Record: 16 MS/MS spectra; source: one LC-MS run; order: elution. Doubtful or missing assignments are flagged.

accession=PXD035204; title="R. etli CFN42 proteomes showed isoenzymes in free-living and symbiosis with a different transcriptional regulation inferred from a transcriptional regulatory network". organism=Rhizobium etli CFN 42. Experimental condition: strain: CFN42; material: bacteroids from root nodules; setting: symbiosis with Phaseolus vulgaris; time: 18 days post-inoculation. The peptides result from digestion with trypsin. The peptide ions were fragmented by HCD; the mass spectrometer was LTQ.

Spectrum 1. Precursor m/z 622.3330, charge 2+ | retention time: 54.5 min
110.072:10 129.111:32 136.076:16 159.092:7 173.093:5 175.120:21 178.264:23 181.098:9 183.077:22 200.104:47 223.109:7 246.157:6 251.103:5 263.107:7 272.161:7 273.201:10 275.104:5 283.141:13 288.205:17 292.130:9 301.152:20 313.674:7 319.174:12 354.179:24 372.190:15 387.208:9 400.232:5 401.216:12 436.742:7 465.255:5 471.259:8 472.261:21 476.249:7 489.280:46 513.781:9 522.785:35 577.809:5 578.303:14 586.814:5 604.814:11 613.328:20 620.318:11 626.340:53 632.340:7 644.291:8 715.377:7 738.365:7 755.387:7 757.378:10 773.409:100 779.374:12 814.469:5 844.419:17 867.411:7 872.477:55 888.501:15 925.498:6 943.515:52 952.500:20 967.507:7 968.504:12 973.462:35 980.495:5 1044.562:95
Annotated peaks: y1 +R 175.120, y3 +GS 319.174, y5 +GI 489.280, y6 +H 626.340, y6 2+ 313.674, y7 +F 773.409, y7 2+ 387.208, y8 +V 872.477, y8 2+ 436.742, y9 +A 943.515, y9 2+ 472.261, y10 +T 1044.562, y10 2+ 522.785, y11 2+ +Q 586.814, b2 +AQ 200.104, b3 +T 301.152, b4 +A 372.190, b5 +V 471.259, b7 +FH 755.387, b9 +GI 925.498, y10-H2O 2+ 513.781, y11-H2O 2+ 577.809, y11-NH3 2+ 578.303, b2-NH3 183.077, b3-H2O 283.141, b4-H2O 354.179, b7-NH3 738.365, p-H2O 2+ 613.328, int. TA 173.093, int. TAV 272.161, immonium H 110.072
Putative peptide: AQTAVFHGIGSR
Reliability: almost certain

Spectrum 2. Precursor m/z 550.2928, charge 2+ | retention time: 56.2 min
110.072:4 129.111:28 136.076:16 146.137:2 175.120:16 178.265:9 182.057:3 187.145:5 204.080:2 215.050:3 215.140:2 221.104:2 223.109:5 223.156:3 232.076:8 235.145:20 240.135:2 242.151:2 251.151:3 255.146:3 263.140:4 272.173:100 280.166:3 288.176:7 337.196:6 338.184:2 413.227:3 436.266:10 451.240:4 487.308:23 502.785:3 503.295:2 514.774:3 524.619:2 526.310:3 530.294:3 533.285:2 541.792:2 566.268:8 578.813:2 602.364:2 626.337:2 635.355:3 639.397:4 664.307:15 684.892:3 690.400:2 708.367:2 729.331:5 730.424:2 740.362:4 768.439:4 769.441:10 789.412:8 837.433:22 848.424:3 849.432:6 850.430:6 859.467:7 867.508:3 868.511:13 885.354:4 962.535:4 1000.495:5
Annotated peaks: y1 +R 175.120, y3 +TH 413.227, y4 +L 526.310, y5 +L 639.397, y6 +E 768.439, y7 +V 867.508, b2 +AC(cam) 232.076, y4-NH3 2+ 255.146, a2 204.080, immonium H 110.072, y6 iso1 769.441, y7 iso1 868.511
Putative peptide: AC(cam)VELLTHR at M+1
Reliability: highly likely

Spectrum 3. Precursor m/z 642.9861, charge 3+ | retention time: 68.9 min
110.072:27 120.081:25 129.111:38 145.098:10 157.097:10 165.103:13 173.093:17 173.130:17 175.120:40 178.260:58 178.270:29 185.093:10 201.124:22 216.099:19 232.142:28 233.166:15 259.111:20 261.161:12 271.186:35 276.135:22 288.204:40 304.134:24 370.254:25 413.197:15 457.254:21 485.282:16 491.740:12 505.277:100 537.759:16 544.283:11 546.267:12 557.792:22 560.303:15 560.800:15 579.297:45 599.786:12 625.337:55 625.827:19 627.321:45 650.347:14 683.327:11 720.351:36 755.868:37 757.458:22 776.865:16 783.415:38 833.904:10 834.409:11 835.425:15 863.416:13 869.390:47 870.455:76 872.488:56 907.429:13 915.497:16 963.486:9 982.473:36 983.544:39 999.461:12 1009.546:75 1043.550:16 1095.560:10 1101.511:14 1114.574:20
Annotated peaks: y1 +R 175.120, y2 +G 232.142, y5 +QAD 546.267, y6 +H 683.327, y8 +GE 869.390, y9 +L 982.473, y9 2+ 491.740, y10 +I 1095.560, y12 2+ +SA 627.321, y14 2+ +GE 720.351, y15 2+ +A 755.868, y17 2+ +SQ 863.416, b2 +LS 201.124, b12 1114.574, a2 173.130, immonium H 110.072
Putative peptide: LSSQAGESAILGEHQADGR at M+1
Reliability: almost certain

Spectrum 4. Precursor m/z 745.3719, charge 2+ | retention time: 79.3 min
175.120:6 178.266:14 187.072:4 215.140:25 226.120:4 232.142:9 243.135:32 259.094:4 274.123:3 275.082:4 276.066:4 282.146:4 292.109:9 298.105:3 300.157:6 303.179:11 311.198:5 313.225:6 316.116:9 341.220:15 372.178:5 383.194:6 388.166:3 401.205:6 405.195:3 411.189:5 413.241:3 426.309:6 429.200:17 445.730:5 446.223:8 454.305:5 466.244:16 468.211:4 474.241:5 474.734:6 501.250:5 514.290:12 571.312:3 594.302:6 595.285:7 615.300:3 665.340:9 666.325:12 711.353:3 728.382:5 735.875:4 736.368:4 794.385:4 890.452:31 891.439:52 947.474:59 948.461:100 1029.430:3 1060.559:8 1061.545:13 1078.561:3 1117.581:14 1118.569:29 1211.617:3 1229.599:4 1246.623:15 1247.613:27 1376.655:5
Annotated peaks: y1 +R 175.120, y2 +G 232.142, y3 +A 303.179, y4 +Y 466.244, y5 +Q(deam) 595.285, y6 +A 666.325, y7 +Q 794.385, y8 +P 891.439, y8 2+ 446.223, y9 +G 948.461, y9 2+ 474.734, y10 +L 1061.545, y11 +G 1118.569, y12 +E 1247.613, y13 +E 1376.655, b2 +IE 243.135, b3 +E 372.178, b4 +G 429.200, y12-H2O 1229.599, y12-H2O 2+ 615.300, b4-H2O 411.189, a2 215.140, a4 401.205, p-H2O 2+ 736.368, int. EG 187.072, int. PQ 226.120, int. EE 259.094, int. EGL-H2O 282.146, int. EEG-H2O 298.105, int. EGL 300.157, int. EEG 316.116
Putative peptide: IEEGLGPQAQ(deam)YAGR
Reliability: about even
Alternative assignments: IEEGLGPQ(deam)AQYAGR (less likely)

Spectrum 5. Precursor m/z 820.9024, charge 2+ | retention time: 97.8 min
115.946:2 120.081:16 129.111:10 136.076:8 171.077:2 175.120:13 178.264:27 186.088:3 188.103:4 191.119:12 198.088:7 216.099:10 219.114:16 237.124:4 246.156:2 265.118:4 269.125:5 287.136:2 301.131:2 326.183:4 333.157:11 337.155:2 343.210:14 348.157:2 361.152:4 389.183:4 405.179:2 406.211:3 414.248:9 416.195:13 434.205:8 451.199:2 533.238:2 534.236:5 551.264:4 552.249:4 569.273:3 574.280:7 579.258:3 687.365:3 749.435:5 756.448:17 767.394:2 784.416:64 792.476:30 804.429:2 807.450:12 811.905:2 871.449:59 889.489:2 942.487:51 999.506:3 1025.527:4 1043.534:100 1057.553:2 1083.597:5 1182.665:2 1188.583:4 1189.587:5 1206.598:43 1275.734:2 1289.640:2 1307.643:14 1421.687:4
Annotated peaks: y1 +R 175.120, y2 +A 246.156, y3 +P 343.210, y4 +A 414.248, y5 +C(cam) 574.280, y6 +L 687.365, y7 +P 784.416, y8 +S 871.449, y9 +A 942.487, y10 +T 1043.534, y11 +Y 1206.598, y12 +T 1307.643, y13 +N 1421.687, b2 +FA 219.114, b3 +N 333.157, b4 +T 434.205, y3-NH3 326.183, y7-NH3 767.394, y10-H2O 1025.527, y11-H2O 1188.583, y12-H2O 1289.640, b4-H2O 416.195, b5-H2O 579.258, a2 191.119, a4 406.211, int. AN 186.088, int. NT-CO 188.103, int. NT-H2O 198.088, int. NT 216.099, int. TY-CO 237.124, int. TY 265.118, int. ANT-H2O 269.125, int. ANT 287.136, immonium F 120.081, immonium Y 136.076, y11-H2O iso1 1189.587
Putative peptide: FANTYTASPLC(cam)APAR at M+1
Reliability: almost certain

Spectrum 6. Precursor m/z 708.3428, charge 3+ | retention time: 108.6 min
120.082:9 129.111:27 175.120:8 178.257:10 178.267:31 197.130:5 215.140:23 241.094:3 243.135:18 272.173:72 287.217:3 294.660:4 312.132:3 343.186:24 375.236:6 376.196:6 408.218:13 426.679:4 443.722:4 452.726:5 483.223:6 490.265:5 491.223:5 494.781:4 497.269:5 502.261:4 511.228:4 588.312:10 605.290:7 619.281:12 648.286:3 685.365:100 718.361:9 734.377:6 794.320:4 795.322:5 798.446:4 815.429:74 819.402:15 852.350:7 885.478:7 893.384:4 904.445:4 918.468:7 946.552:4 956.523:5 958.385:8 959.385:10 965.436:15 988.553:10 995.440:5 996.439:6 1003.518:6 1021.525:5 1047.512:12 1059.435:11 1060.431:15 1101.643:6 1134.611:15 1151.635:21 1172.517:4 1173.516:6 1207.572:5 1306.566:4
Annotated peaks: y1 +R 175.120, y5 588.312, y5 2+ 294.660, y6 +P 685.365, y6 2+ 343.186, y7 +L 798.446, y8 +S 885.478, y9 +A 956.523, b3-H2O 241.094, b4-H2O 312.132, b14-H2O 1306.566, immonium F 120.082
Putative peptide: GNSASVETDSFAASLPPSTQR at M+1
Reliability: highly likely

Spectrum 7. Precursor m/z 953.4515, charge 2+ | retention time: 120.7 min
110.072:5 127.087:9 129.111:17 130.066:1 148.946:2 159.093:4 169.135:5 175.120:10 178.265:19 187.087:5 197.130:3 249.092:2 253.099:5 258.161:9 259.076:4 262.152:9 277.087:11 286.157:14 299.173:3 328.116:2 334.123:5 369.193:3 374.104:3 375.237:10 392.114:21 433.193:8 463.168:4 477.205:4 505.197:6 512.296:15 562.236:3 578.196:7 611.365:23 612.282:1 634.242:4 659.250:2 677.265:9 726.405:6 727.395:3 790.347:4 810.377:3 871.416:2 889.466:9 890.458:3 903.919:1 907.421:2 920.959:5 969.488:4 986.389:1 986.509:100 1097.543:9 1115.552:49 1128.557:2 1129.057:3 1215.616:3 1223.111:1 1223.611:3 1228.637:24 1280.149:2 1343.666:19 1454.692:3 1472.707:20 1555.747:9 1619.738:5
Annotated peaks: y1 +R 175.120, y2 +S 262.152, y3 +L 375.237, y4 +H 512.296, y5 +V 611.365, y8 +PYD 986.509, y9 +E 1115.552, y10 +I 1228.637, y11 +D 1343.666, y12 +E 1472.707, y13 +M(ox) 1619.738, y13 2+ 810.377, b2 +VW 286.157, b3 +M(ox) 433.193, b4 +E 562.236, b5 +D 677.265, b6 +I 790.347, y8-NH3 969.488, y9-H2O 1097.543, y12-H2O 1454.692, y13-CH4SO 1555.747, b3-CH4SO 369.193, b5-H2O 659.250, a2 258.161, int. M(ox)E-CO 249.092, int. M(ox)E-H2O 259.076, int. M(ox)E 277.087, int. WM(ox) 334.123, int. M(ox)ED-H2O 374.104, int. M(ox)ED 392.114, int. WM(ox)E 463.168, int. M(ox)EDI 505.197, int. WM(ox)ED 578.196, int. PYDVH 612.282, immonium H 110.072, immonium W 159.093
Putative peptide: VWM(ox)EDIEPYDVHLSR at M+1
Reliability: almost certain

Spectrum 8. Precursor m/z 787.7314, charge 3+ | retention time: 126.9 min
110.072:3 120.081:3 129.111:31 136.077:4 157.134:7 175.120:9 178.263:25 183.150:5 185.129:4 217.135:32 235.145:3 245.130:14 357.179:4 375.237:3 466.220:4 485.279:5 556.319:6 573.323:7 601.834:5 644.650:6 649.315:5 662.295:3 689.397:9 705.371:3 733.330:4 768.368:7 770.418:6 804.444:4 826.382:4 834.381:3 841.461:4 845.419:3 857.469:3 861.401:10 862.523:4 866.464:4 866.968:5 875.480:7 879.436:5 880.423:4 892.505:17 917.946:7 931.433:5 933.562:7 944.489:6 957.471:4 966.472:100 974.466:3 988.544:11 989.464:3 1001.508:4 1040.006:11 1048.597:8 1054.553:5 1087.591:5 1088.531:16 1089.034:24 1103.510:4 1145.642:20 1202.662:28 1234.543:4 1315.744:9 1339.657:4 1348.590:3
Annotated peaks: y1 +R 175.120, y5 662.295, y6 +A 733.330, y7 +T 834.381, y8 +P 931.433, y8 2+ 466.220, y13 2+ 768.368, y15 2+ +AD 861.401, y16 2+ +I 917.946, y17 2+ +P 966.472, y18 2+ +F 1040.006, y19 2+ +P 1088.531, b2 +LA 185.129, y17-H2O 2+ 957.471, a2 157.134, immonium F 120.081, immonium Y 136.077, y19 2+ iso1 1089.034
Putative peptide: LAPFPIADRYEVGPTAC(cam)TPER at M+1
Reliability: almost certain

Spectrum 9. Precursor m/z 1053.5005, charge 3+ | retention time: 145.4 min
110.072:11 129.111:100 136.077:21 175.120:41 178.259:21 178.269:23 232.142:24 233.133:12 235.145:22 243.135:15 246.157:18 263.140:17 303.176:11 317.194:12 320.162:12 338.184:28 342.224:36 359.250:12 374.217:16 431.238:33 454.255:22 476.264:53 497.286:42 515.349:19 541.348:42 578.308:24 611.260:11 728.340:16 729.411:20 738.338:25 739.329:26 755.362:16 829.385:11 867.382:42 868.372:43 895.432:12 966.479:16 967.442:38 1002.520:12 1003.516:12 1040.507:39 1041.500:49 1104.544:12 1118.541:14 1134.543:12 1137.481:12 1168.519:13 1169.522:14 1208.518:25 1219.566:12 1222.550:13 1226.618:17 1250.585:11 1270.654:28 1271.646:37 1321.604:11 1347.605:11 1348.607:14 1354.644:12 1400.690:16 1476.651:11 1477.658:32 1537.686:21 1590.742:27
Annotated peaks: y1 +R 175.120, y2 +A 246.157, y3 +A 317.194, y4 +H 454.255, y6 +WD 755.362, y8 +PD 967.442, y10 +SN 1168.519, b2 +VY 263.140, b3 +G 320.162, y6-NH3 738.338, b20-H2O 2+ 1134.543, a2 235.145, immonium H 110.072, immonium Y 136.077, y10 iso1 1169.522
Putative peptide: VYGEPLIQHLTLDESEYSNPDWDHAAR at M+3
Reliability: more likely than not

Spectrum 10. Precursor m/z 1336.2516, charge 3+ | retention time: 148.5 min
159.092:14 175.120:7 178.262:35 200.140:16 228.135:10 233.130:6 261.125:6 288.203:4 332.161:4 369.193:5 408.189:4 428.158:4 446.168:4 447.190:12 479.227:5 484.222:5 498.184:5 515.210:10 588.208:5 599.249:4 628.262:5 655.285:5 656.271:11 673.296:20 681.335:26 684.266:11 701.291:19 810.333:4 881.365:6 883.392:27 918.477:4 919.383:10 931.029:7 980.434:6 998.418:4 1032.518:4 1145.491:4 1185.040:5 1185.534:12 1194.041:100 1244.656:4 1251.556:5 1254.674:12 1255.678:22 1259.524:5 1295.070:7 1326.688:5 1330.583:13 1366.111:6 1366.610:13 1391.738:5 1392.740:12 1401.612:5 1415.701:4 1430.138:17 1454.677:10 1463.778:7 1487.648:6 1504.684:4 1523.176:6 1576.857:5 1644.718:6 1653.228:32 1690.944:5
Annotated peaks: y1 +R 175.120, y6 681.335, y8 +SD 883.392, y9 +D 998.418, y10 +F 1145.491, y11 +N 1259.524, y12 +A 1330.583, y13 +A 1401.612, y22 2+ 1194.041, y23 2+ +D 1251.556, y24 2+ +S 1295.070, y26 2+ +AA 1366.111, y28 2+ +GA 1430.138, y29 2+ +D 1487.648, y30 2+ +A 1523.176, y32 2+ +PY 1653.228, b2 +NL 228.135, b5 +DDG 515.210, b6 +W 701.291, y6-H2O 2+ 332.161, y22-H2O 2+ 1185.040, y22-NH3 2+ 1185.534, y32-NH3 2+ 1644.718, b5-NH3 498.184, b6-NH3 684.266, a2 200.140, a6 673.296, int. PY-CO 233.130, int. PY 261.125, int. PYAD 447.190, immonium W 159.092, y26 2+ iso1 1366.610
Putative peptide: NLDDGWPYADGAAASDPANRPYGETAANFDSDSNTGFR at M+1
Reliability: highly likely

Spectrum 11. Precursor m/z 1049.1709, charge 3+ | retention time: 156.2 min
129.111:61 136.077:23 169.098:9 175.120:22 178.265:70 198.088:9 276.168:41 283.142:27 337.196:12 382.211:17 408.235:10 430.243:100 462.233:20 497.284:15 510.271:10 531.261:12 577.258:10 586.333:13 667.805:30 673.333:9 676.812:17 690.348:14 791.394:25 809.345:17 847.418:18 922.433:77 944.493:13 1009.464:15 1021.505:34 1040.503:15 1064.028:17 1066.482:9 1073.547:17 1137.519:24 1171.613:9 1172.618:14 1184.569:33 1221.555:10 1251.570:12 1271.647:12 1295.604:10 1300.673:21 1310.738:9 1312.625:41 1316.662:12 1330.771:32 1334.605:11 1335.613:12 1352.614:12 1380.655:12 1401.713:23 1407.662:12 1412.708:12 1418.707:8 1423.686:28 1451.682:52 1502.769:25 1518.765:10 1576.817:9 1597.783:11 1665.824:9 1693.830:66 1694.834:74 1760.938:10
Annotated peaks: y1 +R 175.120, y2 +T 276.168, y4 +AD 462.233, y5 +D 577.258, y6 +L 690.348, y7 +T 791.394, y9 +VM 1021.505, y10 +Y 1184.569, y11 +Q 1312.625, y15 1693.830, y15 2+ 847.418, b7 809.345, b8 +L 922.433, b9 +S 1009.464, b10 +G 1066.482, b11 +A 1137.519, b12 +N 1251.570, b13 +T 1352.614, b13 2+ 676.812, b14 +V 1451.682, y11-NH3 1295.604, b13-H2O 1334.605, b13-H2O 2+ 667.805, a14 1423.686, int. PA 169.098, int. PAN 283.142, int. VPAN 382.211, int. PANVQ 510.271, int. PANVQY 673.333, immonium Y 136.077, b13-H2O iso1 1335.613, y15 iso1 1694.834
Putative peptide: GDRDTTYLSGANTVPANVQYVMTLDADTR at M+1
Reliability: almost certain

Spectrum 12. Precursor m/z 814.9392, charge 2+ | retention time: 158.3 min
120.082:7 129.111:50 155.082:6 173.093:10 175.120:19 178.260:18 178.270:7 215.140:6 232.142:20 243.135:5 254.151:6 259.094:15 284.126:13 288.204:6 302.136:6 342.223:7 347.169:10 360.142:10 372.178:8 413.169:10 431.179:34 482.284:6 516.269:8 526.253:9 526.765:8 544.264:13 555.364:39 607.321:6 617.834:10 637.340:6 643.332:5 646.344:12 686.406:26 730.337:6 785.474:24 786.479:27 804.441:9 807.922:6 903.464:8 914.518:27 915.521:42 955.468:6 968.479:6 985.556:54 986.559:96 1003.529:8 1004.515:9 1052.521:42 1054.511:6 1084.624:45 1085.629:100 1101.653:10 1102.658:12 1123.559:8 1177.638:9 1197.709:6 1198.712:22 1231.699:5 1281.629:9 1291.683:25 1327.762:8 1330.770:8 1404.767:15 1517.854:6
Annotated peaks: y1 +R 175.120, y2 +I 288.204, y5 +PGI 555.364, y6 +M 686.406, y7 +V 785.474, y8 +E 914.518, y9 +A 985.556, y10 +V 1084.624, y11 +I 1197.709, b2 +AT 173.093, b3 +E 302.136, b4 +E 431.179, b5 +I 544.264, b6 +V 643.332, b2-H2O 155.082, b3-H2O 284.126, b4-H2O 413.169, b5-H2O 526.253, a5 516.269, int. TEE 360.142, int. EEI 372.178, y7 iso1 786.479, y8 iso1 915.521, y9 iso1 986.559, y10 iso1 1085.629, y11 iso1 1198.712
Putative peptide: ATEEIVAEVMPGIIR at M+1
Reliability: highly likely

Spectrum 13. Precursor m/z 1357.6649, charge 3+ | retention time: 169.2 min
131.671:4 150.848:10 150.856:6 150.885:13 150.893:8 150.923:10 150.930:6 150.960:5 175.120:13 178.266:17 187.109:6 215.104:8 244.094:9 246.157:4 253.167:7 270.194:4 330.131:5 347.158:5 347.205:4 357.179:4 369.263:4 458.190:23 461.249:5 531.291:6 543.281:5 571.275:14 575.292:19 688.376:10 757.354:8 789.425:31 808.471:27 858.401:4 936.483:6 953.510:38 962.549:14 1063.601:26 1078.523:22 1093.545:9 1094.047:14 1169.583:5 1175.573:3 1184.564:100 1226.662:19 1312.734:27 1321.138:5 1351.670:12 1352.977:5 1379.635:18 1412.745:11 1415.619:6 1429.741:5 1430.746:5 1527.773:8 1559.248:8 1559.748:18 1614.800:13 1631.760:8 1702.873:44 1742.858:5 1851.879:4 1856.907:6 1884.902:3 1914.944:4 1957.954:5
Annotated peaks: y1 +R 175.120, y4 +QVE 531.291, y8 953.510, y10 +SE 1169.583, y12 +FL 1429.741, y15 +YYE 1884.902, y17 2+ +RD 1078.523, y19 2+ +PD 1184.564, y23 2+ 1379.635, y27 2+ 1631.760, b2 +LR 270.194, b3 +V 369.263, b7 808.471, b11 1312.734, b15 1702.873, b17 +PD 1914.944, b19 2+ +RD 1093.545, b22 2+ +YYE 1321.138, b26 2+ 1559.248, y8-NH3 936.483, b2-NH3 253.167, p-NH3 3+ 1351.670, int. VEQ 357.179, b19 2+ iso1 1094.047, y12 iso1 1430.746, b26 2+ iso1 1559.748
Putative peptide: LRVPLNDYIIDTSSDPDRDYYEFLSEPPVEQVER at M+1
Reliability: highly likely

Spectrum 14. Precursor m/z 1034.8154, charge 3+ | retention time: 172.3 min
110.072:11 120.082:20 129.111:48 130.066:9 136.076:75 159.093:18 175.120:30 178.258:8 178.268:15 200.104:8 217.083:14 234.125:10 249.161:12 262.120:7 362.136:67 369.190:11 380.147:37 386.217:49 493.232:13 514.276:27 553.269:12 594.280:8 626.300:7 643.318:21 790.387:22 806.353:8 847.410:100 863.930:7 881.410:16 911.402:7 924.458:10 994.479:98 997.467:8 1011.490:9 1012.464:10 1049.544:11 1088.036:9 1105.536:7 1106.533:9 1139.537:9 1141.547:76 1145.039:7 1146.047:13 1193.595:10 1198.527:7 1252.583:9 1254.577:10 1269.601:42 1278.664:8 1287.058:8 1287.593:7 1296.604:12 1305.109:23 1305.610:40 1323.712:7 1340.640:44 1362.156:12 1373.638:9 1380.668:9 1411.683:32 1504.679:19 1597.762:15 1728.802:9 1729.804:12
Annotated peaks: y1 +R 175.120, y3 +PN 386.217, y4 +Q 514.276, y5 +E 643.318, y6 +F 790.387, y7 +G 847.410, y8 +F 994.479, y9 +F 1141.547, y10 +Q 1269.601, y11 +A 1340.640, y12 +A 1411.683, y13 +W 1597.762, y14 +M 1728.802, y16 2+ +HQ 997.467, y19 2+ +VGQ 1139.537, y21 2+ +TE 1254.577, y22 2+ +T 1305.109, b2 +DT 217.083, b3 +Y 380.147, b4 +I 493.232, b5 +T 594.280, b12 1373.638, b13 +M 1504.679, b15 2+ +WA 881.410, y3-NH3 369.190, y10-NH3 1252.583, y22-NH3 2+ 1296.604, b3-H2O 362.136, b7-H2O 806.353, int. AQ 200.104, immonium H 110.072, immonium F 120.082, immonium Y 136.076, immonium W 159.093, y22 2+ iso1 1305.610, y14 iso1 1729.804
Putative peptide: DTYITTEVGQHQMWAAQFFGFEQPNR at M+1
Reliability: almost certain

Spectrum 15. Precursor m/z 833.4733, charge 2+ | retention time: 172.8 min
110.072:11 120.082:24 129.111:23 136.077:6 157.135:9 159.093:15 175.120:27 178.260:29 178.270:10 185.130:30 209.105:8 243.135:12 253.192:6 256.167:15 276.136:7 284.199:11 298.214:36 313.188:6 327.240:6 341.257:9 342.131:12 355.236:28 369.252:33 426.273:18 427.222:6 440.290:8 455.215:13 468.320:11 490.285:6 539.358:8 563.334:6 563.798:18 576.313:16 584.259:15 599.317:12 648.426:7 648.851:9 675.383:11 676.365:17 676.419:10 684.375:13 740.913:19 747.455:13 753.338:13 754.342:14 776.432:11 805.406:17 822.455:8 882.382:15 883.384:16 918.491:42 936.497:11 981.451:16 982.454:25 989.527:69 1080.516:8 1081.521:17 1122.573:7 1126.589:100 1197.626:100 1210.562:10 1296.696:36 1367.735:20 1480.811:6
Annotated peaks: y1 +R 175.120, y4 +MLA 490.285, y5 +W 676.365, y6 +E 805.406, y7 +L 918.491, y8 +A 989.527, y9 +H 1126.589, y9 2+ 563.798, y10 +A 1197.626, y10 2+ 599.317, y11 +V 1296.696, y11 2+ 648.851, y12 +A 1367.735, y12 2+ 684.375, y13 +L 1480.811, y13 2+ 740.913, y14 2+ +A 776.432, b2 +IA 185.130, b3 +L 298.214, b4 +A 369.252, b5 +V 468.320, b6 +A 539.358, b7 +H 676.419, b8 +A 747.455, a2 157.135, a4 341.257, a7 648.426, int. AH 209.105, int. LE 243.135, int. ALA 256.167, int. LAV 284.199, int. ALAV 355.236, immonium H 110.072, immonium W 159.093
Putative peptide: IALAVAHALEWMLAR at M+1
Reliability: almost certain

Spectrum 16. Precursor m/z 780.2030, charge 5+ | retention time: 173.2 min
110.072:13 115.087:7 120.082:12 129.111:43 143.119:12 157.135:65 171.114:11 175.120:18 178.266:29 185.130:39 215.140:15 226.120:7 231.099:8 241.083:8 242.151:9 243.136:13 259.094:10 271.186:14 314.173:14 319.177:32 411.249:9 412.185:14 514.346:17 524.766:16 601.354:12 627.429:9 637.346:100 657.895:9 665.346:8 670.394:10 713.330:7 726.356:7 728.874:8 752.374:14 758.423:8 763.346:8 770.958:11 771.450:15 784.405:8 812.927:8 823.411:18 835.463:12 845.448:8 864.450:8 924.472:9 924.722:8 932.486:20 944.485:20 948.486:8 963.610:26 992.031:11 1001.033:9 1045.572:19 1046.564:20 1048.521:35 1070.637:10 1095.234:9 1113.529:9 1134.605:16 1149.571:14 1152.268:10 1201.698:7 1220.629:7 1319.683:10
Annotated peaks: y1 +R 175.120, y3 +HV 411.249, y5 +PE 637.346, y5 2+ 319.177, y6 +D 752.374, y7 +A 823.411, y9 +PQ 1048.521, y9 2+ 524.766, y10 +T 1149.571, y12 +GI 1319.683, y17 2+ 944.485, y18 2+ +I 1001.033, y21 2+ +GPL 1134.605, y30 3+ 1095.234, b2 +AL 185.130, b3 +E 314.173, b13 2+ 728.874, b18 2+ 948.486, b23 2+ 1220.629, a2 157.135, int. GI-CO 143.119, int. GI 171.114, int. IT 215.140, int. PQ 226.120, int. EE-CO 231.099, int. EE-H2O 241.083, int. LE 243.136, int. EE 259.094, int. PQAD 412.185, immonium H 110.072, immonium F 120.082
Putative peptide: ALEEGIDDILHHLGN(deam)GPLIFNLGHGITPQADPEHVR at M+1
Reliability: highly likely